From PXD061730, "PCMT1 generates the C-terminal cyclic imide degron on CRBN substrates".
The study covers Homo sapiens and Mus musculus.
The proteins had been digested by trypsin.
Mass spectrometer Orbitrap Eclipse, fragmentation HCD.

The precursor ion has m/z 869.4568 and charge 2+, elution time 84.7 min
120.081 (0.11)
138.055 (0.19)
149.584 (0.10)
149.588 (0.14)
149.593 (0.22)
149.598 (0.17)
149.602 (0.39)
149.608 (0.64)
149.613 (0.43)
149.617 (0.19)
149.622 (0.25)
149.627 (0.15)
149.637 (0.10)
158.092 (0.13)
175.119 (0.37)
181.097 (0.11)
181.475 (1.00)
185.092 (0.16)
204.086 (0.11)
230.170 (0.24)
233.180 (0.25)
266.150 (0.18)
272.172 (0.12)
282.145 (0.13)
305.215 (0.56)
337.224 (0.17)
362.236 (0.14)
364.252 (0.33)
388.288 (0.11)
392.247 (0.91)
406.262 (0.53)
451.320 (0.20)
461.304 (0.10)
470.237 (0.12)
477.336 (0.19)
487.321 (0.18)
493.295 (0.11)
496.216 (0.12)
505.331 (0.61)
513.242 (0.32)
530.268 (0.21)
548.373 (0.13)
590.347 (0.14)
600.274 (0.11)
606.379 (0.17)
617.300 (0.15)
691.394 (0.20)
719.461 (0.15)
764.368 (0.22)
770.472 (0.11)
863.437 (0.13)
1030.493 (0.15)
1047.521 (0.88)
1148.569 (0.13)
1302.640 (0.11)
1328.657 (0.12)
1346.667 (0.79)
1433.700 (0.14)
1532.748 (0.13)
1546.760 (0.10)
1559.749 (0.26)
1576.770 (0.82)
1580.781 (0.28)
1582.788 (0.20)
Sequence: (tmtpro)-SPTTPSVFSPSGNR - 99%
Mods: a TMTpro tag on the N-terminus
Theoretical neutral mass: 1736.9018 Da
Intensity explained: 38%
Bonds covered: 8 of 13
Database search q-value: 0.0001
Precursor neutral mass: 1736.899 Da
Order not shown by the fragments: P2-T3, P5-S6, P10-N13
Peak labels:
m/z 120.08: immonium F
m/z 158.09: y1-NH3
m/z 175.12: y1
m/z 305.22: intact tag
m/z 364.25: a1
m/z 392.25: b1
m/z 461.30: a2
m/z 513.24: y5-NH3
m/z 530.27: y5
m/z 590.35: b3
m/z 600.27: y6-NH3
m/z 617.30: y6
m/z 691.39: b4
m/z 764.37: y7
m/z 863.44: y8
m/z 1030.49: y10-NH3
m/z 1047.52: y10
m/z 1148.57: y11
m/z 1328.66: y13-H2O
m/z 1346.67: y13
m/z 1546.76: b13-NH3